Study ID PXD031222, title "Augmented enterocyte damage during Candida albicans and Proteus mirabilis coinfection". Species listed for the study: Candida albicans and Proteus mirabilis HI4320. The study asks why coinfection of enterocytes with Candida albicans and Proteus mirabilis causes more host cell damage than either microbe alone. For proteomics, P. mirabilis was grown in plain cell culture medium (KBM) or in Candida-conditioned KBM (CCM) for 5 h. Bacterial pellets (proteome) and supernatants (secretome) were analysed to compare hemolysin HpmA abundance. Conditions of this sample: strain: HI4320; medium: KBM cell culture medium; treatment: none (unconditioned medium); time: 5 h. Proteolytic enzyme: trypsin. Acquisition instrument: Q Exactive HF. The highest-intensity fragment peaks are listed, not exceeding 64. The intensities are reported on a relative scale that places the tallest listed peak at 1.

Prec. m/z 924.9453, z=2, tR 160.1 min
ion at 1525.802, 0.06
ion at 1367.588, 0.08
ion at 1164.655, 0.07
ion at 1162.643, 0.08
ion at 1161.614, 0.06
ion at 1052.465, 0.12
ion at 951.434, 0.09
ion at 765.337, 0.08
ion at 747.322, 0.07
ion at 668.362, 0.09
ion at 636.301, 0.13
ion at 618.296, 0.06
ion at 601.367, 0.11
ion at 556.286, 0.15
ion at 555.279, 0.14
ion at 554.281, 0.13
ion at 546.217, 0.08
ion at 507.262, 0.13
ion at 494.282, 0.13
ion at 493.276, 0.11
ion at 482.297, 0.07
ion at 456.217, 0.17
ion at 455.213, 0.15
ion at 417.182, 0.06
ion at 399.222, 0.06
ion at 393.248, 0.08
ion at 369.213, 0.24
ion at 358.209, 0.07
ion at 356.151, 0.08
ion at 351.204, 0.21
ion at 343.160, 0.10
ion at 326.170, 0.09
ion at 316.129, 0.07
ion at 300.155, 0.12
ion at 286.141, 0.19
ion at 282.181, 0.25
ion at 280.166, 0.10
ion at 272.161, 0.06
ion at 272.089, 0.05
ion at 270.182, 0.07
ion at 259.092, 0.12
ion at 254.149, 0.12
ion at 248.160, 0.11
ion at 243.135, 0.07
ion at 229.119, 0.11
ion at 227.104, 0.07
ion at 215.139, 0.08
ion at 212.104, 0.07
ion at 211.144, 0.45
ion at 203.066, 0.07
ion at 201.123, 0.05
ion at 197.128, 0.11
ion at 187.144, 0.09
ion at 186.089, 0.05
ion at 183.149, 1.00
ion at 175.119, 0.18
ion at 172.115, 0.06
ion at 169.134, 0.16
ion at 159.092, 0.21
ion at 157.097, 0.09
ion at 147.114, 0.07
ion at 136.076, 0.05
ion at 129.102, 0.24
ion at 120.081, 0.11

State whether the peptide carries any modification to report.
No, there is none to report.

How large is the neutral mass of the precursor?
First m/z − 1.00728, then × 2: 1847.876 Da.

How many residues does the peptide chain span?
It has 15 residues.

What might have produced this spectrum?
PIASLWETWEEMQTK, probability 99%

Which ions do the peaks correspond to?
129.10 is y1-H2O, 147.11 is y1, 159.09 is immonium W, 183.15 is a2, 201.12 is internal-SL, 211.14 is b2, 248.16 is y2, 254.15 is internal-IAS-H2O, 259.09 is internal-EE, 272.16 is internal-IAS, 282.18 is b3, 316.13 is internal-WE, 351.20 is b4-H2O, 358.21 is y3-H2O, 369.21 is b4, 482.30 is b5, 507.26 is y4, 546.22 is internal-ETWE, 618.30 is y5-H2O, 636.30 is y5, 747.32 is y6-H2O, 765.34 is y6, 951.43 is y7, 1052.47 is y8, 1367.59 is y10

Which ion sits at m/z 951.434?
Ion y7 is the peak at m/z 951.434: the last 7 residues (WEEMQTK), charge 1+.

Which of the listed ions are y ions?
y1, y2, y4, y5, y6, y7, y8 and y10.

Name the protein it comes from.
Biosynthetic arginine decarboxylase (speA, B4F1A4, Proteus mirabilis), residues 373 to 387.

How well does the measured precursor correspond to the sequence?
The calculated m/z comes out at 924.9455, for an error of -0.2 ppm.